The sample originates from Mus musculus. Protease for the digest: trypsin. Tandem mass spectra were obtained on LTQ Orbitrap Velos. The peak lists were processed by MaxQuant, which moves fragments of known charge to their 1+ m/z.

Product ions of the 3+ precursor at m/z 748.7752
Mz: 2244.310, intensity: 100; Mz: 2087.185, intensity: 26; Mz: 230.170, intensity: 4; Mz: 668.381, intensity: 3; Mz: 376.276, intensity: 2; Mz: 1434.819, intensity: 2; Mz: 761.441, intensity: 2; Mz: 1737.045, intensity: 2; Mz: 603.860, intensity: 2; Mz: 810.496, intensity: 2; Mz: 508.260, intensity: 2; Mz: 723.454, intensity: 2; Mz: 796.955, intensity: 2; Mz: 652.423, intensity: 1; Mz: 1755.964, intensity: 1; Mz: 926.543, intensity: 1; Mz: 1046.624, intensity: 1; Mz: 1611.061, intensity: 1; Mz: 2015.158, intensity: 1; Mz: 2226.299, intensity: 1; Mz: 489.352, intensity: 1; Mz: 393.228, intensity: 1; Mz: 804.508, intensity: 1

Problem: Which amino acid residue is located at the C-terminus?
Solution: The residue is lysine (K).

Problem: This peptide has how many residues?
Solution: A total of 13 residues.

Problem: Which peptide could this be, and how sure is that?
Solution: [TMT6plex]-YDEIVK[TMT6plex]EVSAYIK[TMT6plex] 99%

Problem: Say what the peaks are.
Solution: cleaved tag at 230.170 | y1 at 376.276 | b1 at 393.228 | y2 at 489.352 | b2 at 508.260 | b6^2+ at 603.860 | y3 at 652.423 | b7^2+ at 668.381 | y4 at 723.454 | b9^2+ at 761.441 | b10^2+ at 796.955 | y10^2+ at 804.508 | y5 at 810.496 | y12^2+ at 926.543 | b8 at 1434.819 | y11 at 1737.045 | b11 at 1755.964 | prec at 2244.310

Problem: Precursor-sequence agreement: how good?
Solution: Against the calculated m/z of 748.7747, the error is +0.7 ppm.

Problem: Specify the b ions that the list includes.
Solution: b1, b2, b6, b7, b8, b9, b10 and b11.

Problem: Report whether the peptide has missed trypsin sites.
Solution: After K6; 1 in total.

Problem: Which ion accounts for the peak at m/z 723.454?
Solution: Ion y4 is the peak at m/z 723.454: the last 4 residues (AYIK), charge 1+.